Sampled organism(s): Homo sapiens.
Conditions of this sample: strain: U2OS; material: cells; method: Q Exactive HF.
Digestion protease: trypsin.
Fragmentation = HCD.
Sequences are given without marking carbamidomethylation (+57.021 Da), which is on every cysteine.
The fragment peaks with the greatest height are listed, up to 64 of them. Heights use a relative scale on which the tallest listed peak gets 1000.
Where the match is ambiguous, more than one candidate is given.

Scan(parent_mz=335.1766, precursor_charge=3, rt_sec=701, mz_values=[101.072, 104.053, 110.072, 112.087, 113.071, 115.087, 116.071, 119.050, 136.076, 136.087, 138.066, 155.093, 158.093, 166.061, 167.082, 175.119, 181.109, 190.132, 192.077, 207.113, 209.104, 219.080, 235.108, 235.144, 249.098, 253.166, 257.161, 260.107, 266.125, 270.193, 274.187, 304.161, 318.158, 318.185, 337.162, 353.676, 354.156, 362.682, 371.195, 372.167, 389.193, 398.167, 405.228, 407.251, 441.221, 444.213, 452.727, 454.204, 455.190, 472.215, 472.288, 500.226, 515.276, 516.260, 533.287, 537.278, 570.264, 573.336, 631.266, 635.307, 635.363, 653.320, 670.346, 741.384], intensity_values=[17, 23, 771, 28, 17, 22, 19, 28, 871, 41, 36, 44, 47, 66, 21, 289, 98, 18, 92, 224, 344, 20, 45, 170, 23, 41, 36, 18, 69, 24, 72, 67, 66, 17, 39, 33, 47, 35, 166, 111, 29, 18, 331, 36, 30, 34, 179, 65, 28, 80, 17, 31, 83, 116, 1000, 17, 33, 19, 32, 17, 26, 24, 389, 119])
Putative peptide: VYAHQMVR
Confidence: near certain, 99%
Competing matches: nothing close
Chemical formula: C44H70N14O11S
Share of listed intensity explained: 83%
Cleavages seen: 7 of 7
Species: Homo sapiens
Interpreted peaks: immonium Q 101.072, immonium M 104.053, immonium H 110.072, immonium R-NH3 112.087, immonium Y 136.076, y1-NH3 158.093, y1 175.119, int(AH-CO) 181.109, int(YA-CO) 207.113, int(AH) 209.104, int(YA) 235.108, a2 235.144, y2-NH3 257.161, int(QM) 260.107, int(HQ) 266.125, y2 274.187, int(AHQ) 337.162, y6-NH3^2 362.682, y6^2 371.195, int(YAH) 372.167, y3 405.228, y7-NH3^2 444.213, y7^2 452.727, int(YAHQ) 500.226, y4-H2O 515.276, y4-NH3 516.260, y4 533.287, y5-NH3 653.320, y5 670.346, y6 741.384